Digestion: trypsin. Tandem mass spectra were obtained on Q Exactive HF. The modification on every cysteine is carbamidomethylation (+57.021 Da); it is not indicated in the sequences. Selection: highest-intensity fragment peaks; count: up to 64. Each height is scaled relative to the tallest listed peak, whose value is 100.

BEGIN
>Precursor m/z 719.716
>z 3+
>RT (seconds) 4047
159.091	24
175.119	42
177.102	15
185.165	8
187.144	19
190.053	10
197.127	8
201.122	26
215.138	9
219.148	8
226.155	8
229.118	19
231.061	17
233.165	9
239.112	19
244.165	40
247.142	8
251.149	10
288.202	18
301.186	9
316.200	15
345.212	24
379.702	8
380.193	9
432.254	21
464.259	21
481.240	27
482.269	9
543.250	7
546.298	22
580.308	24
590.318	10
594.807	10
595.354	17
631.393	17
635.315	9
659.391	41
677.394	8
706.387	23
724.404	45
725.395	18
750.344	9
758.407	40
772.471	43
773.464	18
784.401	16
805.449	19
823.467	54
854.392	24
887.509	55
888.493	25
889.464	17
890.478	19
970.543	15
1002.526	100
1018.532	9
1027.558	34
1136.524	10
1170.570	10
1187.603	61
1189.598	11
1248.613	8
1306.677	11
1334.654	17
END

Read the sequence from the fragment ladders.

From precursor m/z 719.716 and charge 3+, the neutral mass comes to 2156.126 Da.

y series from the C-terminal end, starting value H2O + H+ (19.018):
y2 244.165: +225.147 = maybe K + P; order not shown
y3 345.212: +101.047 = T
y4 482.269: +137.057 = H
y5 595.354: +113.085 = L/I
y6 724.404: +129.050 = E
y7 823.467: +99.063 = V
y8 970.543: +147.076 = F
y9 1027.558: +57.015 = G
Mass difference, last y ion to MH+: 1129.58 = a gap of unknown composition

b series, reading in from the N-terminus, initial value a proton (1.007):
b 546.298: +545.291 = a gap of unknown composition
b 659.391: +113.093 = L/I
b 772.471: +113.080 = L/I
b 887.509: +115.038 = D
b 1002.526: +115.017 = D
b 1187.603: +185.077 = maybe A + N, or G + Q; order not shown
b 1334.654: +147.051 = F

Across the two ladders, b 1002.526 to the complement of y 1027.558: 128.06 = Q

So far the sequence reads (545.291 Da)LLDDQGFVELHT(225.147 Da), with masses in place of the unread parts. Each L may be isoleucine.

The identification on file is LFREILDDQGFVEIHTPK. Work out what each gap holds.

545.291 Da is LFRE, whose residues add up to 545.296.
225.147 Da is PK, whose residues add up to 225.148.
Total: 2156.127 Da calculated, 2156.126 Da from the precursor.

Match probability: 99%
Annotation:
201.122,internal LD-CO
219.148,internal FV-CO
226.155,y2-H2O
229.118,internal LD
231.061,internal DD
233.165,a2
239.112,internal HT
244.165,y2
247.142,internal FV
251.149,internal IH
345.212,y3
380.193,internal EIH
464.259,y4-H2O
481.240,internal EIHT
482.269,y4
546.298,b4
595.354,y5
631.393,a5
659.391,b5
706.387,y6-H2O
724.404,y6
772.471,b6
805.449,y7-H2O
823.467,y7
887.509,b7
970.543,y8
1002.526,b8
1027.558,y9
1170.570,b10-NH3
1187.603,b10
1306.677,a11
1334.654,b11